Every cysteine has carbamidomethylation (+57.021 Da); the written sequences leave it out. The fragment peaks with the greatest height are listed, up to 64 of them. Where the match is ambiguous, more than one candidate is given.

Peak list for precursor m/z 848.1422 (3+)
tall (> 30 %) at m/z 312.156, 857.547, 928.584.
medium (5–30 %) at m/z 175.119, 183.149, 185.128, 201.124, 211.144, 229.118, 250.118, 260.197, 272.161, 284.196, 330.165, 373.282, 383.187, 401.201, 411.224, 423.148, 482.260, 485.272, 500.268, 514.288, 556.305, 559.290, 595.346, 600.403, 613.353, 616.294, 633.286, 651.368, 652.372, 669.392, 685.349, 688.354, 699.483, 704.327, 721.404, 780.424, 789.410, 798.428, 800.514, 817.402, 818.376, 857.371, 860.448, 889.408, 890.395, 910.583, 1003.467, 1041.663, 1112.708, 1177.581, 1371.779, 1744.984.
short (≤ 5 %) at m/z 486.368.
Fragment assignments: [(260.197, "y2 +LK"), (373.282, "y3 +I"), (486.368, "y4 +I"), (600.403, "y5 +N"), (699.483, "y6 +V"), (800.514, "y7 +T"), (857.547, "y8 +G"), (928.584, "y9 +A"), (1041.663, "y10 +I"), (1112.708, "y11 +A"), (1371.779, "y14 +GSD"), (1744.984, "y17 +PIY"), (229.118, "b2 +VE"), (330.165, "b3 +T"), (500.268, "b5 +VA"), (613.353, "b6 +I"), (798.428, "b9 +GGA"), (910.583, "y9-H2O"), (312.156, "b3-H2O"), (411.224, "b4-H2O"), (482.260, "b5-H2O"), (595.346, "b6-H2O"), (652.372, "b7-H2O"), (780.424, "b9-H2O"), (201.124, "a2"), (183.149, "internal-PI-CO"), (185.128, "internal-AI"), (211.144, "internal-PI"), (272.161, "internal-TVA"), (284.196, "internal-VAI"), (401.201, "internal-ETVA"), (423.148, "internal-YGSD"), (633.286, "internal-PIYGSD")]
Putative peptide: VETVAIGGAPIYGSDAIAGTVNIILK, high, 99%
Modified residues: none
Calculated mass: 2541.4054 Da
Intensity explained: 77%
Neutral mass: 2541.405 Da
Order not fixed by the main ion series: V1-E2, V4-A5, G7-A9, P10-Y12, G13-D15, L25-K26

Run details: Bead-beating extraction, short SDS-PAGE band, reduction and alkylation, trypsin digestion; nanoLC on C18, 60 min gradient, Q Exactive HF data-dependent top20. Conditions of this sample: organism: biofilm bacterial community (Sphingomonas, Caulobacter, Acidovorax); material: biofilm scraped from pool wall; setting: storage pool for radioactive materials in a nuclear facility. Peptides were produced with trypsin as the protease. Analysis was carried out on Q Exactive HF.